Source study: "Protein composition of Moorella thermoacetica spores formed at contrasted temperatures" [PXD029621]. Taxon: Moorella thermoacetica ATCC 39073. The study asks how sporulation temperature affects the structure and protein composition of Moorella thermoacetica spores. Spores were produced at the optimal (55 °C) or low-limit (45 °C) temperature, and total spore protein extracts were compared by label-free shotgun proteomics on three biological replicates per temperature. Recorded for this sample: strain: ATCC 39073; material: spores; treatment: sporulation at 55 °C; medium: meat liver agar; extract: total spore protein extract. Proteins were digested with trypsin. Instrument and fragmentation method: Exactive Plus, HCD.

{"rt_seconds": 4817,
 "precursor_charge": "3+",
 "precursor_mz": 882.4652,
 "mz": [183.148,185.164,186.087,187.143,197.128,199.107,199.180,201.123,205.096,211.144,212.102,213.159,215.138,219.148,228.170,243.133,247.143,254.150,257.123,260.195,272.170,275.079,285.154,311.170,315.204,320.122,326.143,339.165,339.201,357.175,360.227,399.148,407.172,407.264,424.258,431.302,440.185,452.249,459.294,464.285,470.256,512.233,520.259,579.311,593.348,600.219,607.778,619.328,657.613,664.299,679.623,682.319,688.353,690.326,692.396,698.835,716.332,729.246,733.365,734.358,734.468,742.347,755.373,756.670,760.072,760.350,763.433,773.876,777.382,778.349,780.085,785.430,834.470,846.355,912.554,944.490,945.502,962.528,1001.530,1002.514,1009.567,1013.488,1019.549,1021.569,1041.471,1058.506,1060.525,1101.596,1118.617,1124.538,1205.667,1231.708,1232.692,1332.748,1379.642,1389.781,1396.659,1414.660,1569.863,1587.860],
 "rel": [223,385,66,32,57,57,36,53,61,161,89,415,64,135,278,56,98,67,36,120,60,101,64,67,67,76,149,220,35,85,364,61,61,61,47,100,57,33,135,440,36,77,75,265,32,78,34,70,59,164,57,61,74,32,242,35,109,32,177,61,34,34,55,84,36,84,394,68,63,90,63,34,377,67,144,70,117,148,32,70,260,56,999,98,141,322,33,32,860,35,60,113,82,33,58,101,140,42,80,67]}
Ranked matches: {"LVFVC[+57.0215]NPNNPTGTIVGQAALDGFLK": "99%"}
Mods: carbamidomethylation on C5; Monoisotopic mass: 2644.3683 Da; Matched intensity: 67%; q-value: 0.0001; Stretches of unproven order: L1-V2, P7-N9, P10-T11, L24-K25
Assigned peaks: 1019.549 is y10 | 1118.617 is y11 | 464.285 is y4 | 213.159 is b2 | 763.433 is y7 | 185.164 is a2 | 834.470 is y8 | 360.227 is b3 | 1058.506 is b9 | 579.311 is y5 | 692.396 is y6 | 733.365 is b6 | 326.143 is int NPN | 962.528 is y9 | 1041.471 is b9-17 | 1396.659 is b13-18 | 459.294 is b4 | 219.148 is int VF-28 | 260.195 is y2 | 945.502 is y9-17 | 1231.708 is y12 | 275.079 is int C[+57.0215]N | 1389.781 is y14 | 431.302 is a4 | 247.143 is int VF | 212.102 is int NP | 357.175 is int PTGT | 1569.863 is y16-18 | 320.122 is int DGF | 619.328 is b5 | 1002.514 is y10-17 | 1587.860 is y16 | 186.087 is int GQ | 285.154 is int VGQ | 215.138 is int TI | 205.096 is int GF | 407.264 is y3 | 407.172 is int FVC[+57.0215] | 440.185 is int NPNN | 197.128 is int TI-18 | 199.107 is int PT | 470.256 is int PTGTI | 257.123 is int GQA | 785.430 is y16-18^2 | 1332.748 is y13 | 1001.530 is y10-18 | 187.143 is int TI-28 | 1101.596 is y11-17